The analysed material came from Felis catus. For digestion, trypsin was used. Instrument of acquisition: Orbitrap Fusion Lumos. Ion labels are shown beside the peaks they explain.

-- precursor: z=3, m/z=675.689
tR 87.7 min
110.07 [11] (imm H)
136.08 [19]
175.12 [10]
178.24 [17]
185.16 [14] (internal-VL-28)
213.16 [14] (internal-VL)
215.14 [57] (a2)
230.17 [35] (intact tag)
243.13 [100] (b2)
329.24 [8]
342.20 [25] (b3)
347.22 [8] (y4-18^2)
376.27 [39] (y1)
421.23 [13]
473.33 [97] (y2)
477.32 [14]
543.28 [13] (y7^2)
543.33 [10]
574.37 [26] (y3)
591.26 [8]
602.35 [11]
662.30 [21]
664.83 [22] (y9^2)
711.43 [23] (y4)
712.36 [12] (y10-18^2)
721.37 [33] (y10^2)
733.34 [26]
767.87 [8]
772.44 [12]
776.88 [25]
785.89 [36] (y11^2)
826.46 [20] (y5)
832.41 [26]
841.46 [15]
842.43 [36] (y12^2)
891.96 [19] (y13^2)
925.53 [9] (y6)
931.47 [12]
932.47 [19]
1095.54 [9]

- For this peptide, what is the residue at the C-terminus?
  Lysine (K)

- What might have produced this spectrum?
  LEVLELNEC(+57.02)VDHTPK(+229.16) 0.99